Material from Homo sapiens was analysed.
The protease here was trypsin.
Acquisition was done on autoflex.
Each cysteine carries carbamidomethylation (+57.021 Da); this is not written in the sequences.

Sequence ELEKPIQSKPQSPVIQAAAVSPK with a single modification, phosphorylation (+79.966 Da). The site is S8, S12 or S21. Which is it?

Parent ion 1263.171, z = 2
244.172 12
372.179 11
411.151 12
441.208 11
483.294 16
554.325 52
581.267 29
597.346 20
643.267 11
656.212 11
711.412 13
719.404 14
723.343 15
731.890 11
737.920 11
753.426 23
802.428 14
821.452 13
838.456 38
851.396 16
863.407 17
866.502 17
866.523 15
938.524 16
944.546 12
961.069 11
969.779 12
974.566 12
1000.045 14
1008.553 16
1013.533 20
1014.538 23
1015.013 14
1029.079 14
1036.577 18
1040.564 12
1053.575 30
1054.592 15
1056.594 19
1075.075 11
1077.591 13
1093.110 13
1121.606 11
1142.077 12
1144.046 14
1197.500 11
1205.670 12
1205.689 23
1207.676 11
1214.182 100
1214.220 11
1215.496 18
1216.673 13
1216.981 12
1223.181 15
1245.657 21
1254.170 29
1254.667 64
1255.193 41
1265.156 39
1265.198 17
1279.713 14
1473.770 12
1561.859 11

The peptide is ELEKPIQSKPQSPVIQAAAVS(ph)PK, with the modification on S21. The site that agrees with y5+ at 581.267, y8+ at 851.396 and b19++ at 1008.553 is S21 and not S12. It is S21, and not S8, that fits y5+ at 581.267, y8+ at 851.396 and b9+ at 1053.575.

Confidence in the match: 0.99
Ions assigned: [(372.179, "b3+"), (483.294, "y5-H3PO4+"), (554.325, "y6-H3PO4+"), (581.267, "y5+"), (723.343, "y7+"), (731.890, "b13++"), (753.426, "y8-H3PO4+"), (821.452, "b7-NH3+"), (838.456, "b7+"), (851.396, "y8+"), (866.502, "y9-H3PO4+"), (1000.045, "b19-NH3++"), (1008.553, "b19++"), (1013.533, "y19++"), (1036.577, "b9-NH3+"), (1053.575, "b9+"), (1077.591, "y20++"), (1093.110, "y21-H3PO4++"), (1214.182, "precursor-H3PO4++"), (1254.170, "precursor-H2O++"), (1254.667, "precursor-NH3++"), (1561.859, "b14+")]